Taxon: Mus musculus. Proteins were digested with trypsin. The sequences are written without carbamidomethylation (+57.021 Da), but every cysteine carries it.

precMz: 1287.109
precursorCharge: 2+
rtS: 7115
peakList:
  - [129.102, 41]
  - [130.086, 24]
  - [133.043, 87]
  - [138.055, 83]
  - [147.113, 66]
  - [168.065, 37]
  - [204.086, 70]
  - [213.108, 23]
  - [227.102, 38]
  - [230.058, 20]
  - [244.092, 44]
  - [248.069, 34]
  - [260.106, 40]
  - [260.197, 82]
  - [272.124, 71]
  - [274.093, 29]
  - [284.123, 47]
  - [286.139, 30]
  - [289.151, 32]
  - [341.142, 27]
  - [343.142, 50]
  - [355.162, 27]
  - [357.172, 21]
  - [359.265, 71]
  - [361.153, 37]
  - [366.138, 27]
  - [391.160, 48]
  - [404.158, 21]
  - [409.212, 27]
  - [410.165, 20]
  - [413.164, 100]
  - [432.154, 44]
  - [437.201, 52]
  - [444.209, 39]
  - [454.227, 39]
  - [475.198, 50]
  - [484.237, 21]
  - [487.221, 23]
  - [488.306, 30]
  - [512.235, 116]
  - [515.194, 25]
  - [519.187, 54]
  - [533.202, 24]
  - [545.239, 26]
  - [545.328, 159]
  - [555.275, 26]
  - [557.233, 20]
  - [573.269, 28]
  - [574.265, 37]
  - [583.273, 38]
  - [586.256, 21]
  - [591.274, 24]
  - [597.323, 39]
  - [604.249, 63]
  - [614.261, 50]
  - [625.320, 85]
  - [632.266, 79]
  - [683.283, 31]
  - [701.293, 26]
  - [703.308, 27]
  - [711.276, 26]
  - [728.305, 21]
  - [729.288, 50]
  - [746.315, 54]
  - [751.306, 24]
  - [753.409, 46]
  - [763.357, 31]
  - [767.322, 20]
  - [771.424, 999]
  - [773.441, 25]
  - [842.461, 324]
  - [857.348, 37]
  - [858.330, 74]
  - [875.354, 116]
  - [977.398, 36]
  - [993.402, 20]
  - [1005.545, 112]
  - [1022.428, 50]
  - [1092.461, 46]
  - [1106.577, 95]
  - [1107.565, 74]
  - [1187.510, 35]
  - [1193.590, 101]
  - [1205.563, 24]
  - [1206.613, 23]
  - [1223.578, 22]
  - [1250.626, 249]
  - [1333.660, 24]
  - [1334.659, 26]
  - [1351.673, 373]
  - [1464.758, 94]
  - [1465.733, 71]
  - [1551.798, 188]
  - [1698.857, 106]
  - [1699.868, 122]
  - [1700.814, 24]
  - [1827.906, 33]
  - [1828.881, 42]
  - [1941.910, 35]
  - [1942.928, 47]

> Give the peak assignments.
y1-H2O (129.102); y1-NH3 (130.086); Imm-C(cam) (133.043); y1 (147.113); int. PE (227.102); int. CS-H2O (230.058); int. NE (244.092); int. CS (248.069); int. VC (260.106); y2 (260.197); b3 (272.124); int. PEG (284.123); int. GEV (286.139); int. CSL-H2O (343.142); int. APEG (355.162); y3 (359.265); int. CSL (361.153); int. NEF (391.160); a4 (404.158); int. PEGE (413.164); b4 (432.154); int. SLNE (444.209); int. CSLN (475.198); y4 (488.306); int. PEGEV (512.235); b5 (519.187); y5 (545.328); b6-H2O (614.261); int. PEGEVL (625.320); b6 (632.266); b7-H2O (728.305); b7-NH3 (729.288); b7 (746.315); y7-H2O (753.409); y7 (771.424); y8 (842.461); b8-H2O (857.348); b8-NH3 (858.330); b8 (875.354); b9 (1022.428); y10 (1106.577); y12 (1250.626); y13-H2O (1333.660); y13-NH3 (1334.659); y13 (1351.673); y14 (1464.758); y15 (1551.798); y16 (1698.857); y16 iso1 (1699.868); y17 (1827.906)

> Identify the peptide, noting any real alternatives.
GDVCSLNEFSITGSTYAPEGEVLK (prob. 0.99)